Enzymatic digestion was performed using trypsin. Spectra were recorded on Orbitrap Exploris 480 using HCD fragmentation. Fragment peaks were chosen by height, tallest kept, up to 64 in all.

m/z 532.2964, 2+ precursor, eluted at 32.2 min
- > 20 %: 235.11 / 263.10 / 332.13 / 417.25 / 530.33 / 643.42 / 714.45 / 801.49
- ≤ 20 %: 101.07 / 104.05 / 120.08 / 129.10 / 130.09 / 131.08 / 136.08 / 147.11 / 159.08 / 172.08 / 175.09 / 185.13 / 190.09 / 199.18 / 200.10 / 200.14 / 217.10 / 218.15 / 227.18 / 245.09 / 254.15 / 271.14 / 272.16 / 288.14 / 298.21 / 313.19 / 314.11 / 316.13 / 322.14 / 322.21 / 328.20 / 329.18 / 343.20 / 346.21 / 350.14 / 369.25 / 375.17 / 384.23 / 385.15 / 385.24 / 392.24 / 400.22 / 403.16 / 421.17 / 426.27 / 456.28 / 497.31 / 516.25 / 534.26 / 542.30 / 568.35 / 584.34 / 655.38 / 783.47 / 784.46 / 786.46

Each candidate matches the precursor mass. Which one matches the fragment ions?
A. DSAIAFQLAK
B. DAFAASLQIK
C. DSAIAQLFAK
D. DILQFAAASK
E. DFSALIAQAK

Candidate E: DFSALIAQAK.

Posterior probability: 99%
Interpreted peaks: 101.07 Q immonium, 120.08 F immonium, 129.10 y1-H2O, 130.09 y1-NH3, 131.08 int SA-CO, 147.11 y1, 159.08 int SA, 185.13 int AL, 199.18 int LI-CO, 200.10 int AQ, 200.14 y2-H2O, 218.15 y2, 227.18 int LI, 235.11 a2, 245.09 b2-H2O, 254.15 int SAL-H2O, 263.10 b2, 271.14 int AQA, 272.16 int SAL, 298.21 int ALI, 313.19 int IAQ, 322.14 a3, 322.21 y6++, 328.20 y3-H2O, 329.18 y3-NH3, 332.13 b3-H2O, 346.21 y3, 350.14 b3, 369.25 int ALIA, 384.23 int IAQA, 385.24 int SALI, 392.24 y8-H2O++, 400.22 y4-NH3, 403.16 b4-H2O, 417.25 y4, 421.17 b4, 426.27 int LIAQ, 516.25 b5-H2O, 530.33 y5, 534.26 b5, 643.42 y6, 714.45 y7, 783.47 y8-H2O, 784.46 y8-NH3, 801.49 y8